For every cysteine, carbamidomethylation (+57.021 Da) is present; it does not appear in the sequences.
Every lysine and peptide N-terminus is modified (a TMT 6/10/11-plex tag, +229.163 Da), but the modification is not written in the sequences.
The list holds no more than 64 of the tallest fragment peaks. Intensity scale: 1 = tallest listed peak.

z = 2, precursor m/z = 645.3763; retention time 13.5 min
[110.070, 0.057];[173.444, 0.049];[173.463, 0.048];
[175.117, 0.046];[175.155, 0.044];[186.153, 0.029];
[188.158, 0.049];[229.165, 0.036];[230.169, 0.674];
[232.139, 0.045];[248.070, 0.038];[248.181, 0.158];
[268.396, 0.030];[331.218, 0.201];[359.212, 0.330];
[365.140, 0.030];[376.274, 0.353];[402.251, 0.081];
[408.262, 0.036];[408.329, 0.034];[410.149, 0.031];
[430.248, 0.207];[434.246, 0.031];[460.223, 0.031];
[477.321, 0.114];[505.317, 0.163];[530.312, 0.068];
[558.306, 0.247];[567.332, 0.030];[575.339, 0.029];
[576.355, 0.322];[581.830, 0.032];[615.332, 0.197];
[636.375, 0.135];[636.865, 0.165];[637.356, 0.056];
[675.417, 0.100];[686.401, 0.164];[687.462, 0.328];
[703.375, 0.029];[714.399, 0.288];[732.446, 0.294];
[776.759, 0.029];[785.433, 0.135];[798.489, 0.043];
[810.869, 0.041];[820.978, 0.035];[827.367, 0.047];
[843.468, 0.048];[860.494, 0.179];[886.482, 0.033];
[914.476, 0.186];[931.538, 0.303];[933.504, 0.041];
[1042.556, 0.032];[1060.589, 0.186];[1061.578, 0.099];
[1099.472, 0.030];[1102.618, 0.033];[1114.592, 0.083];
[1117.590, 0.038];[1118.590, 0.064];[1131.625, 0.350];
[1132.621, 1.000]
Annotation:
mz,ion
376.274,y1
505.317,y2
576.355,y3
675.417,y4
732.446,y5
860.494,y6
931.538,y7
359.212,b1
430.248,b2
558.306,b3
615.332,b4
714.399,b5
785.433,b6
914.476,b7
843.468,y6-17
331.218,a1
402.251,a2
530.312,a3
686.401,a5
886.482,a7
636.375,parent-18^2
636.865,parent-17^2
230.169,intact tag
Candidate peptides:
1) EAQGVAEK [confident]
Mods: only the fixed ones | Formula: C50[13C]8H98N12[15N]2O18 | Theoretical neutral mass: 1288.7393 Da | Cleavages seen: 7 of 7 | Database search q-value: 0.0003 | Observed mass: 1288.738 Da

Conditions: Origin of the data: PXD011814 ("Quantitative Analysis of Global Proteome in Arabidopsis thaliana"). The sample originates from Arabidopsis thaliana. Digested with trypsin. Spectra were acquired by HCD fragmentation; the instrument was Q Exactive.